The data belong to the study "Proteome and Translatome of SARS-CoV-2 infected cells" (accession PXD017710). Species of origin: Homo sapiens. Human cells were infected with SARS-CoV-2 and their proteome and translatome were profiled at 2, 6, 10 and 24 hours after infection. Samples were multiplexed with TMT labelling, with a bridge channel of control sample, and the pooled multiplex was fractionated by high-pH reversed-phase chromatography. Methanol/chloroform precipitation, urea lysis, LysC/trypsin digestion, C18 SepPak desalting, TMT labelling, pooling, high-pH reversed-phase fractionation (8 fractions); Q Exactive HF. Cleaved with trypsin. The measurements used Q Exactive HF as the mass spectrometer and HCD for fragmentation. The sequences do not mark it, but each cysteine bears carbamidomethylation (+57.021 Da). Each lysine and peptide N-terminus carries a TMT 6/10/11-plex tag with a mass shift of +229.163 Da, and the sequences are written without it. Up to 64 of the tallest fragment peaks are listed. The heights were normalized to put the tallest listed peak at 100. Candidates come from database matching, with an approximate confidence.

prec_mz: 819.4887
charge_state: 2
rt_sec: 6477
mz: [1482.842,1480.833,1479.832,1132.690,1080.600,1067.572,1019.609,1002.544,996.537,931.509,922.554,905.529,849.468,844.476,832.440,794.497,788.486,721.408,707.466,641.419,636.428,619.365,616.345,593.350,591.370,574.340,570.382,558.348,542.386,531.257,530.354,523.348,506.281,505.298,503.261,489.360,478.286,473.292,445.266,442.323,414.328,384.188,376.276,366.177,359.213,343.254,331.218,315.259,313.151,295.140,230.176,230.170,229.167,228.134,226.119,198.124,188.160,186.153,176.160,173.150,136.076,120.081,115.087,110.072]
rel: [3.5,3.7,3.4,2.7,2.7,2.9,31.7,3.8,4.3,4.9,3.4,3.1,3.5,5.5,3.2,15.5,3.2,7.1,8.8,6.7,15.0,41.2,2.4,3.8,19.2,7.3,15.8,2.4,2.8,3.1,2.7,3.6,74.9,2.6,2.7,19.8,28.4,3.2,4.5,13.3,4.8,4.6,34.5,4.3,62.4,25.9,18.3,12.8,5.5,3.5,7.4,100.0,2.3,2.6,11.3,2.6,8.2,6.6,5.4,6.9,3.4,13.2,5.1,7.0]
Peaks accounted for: 120.081 imm. F | 198.124 internal PQ-CO | 226.119 internal PQ | 230.170 tag ion | 295.140 internal PQS-H2O | 313.151 internal PQS | 331.218 a1+ | 359.213 b1+ | 376.276 y1+ | 384.188 internal PQSA | 478.286 a2+ | 489.360 y2+ | 506.281 b2+ | 531.257 internal PQSAF | 591.370 a3+ | 619.365 b3+ | 636.428 y3+ | 707.466 y4+ | 794.497 y5+ | 844.476 b5+ | 905.529 y6-NH3+ | 922.554 y6+ | 931.509 b6+ | 1002.544 b7+ | 1019.609 y7+ | 1132.690 y8+
Likeliest peptide: EFLPQSAFLK (prob. 0.99)
Modifications: only the fixed ones
Calculated monoisotopic mass: 1636.9594 Da
Mass error: +2.1 ppm
Matched intensity: 71%
Cleavages seen: 9 of 9
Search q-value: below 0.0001
Taxon: Homo sapiens
Neutral mass: 1636.963 Da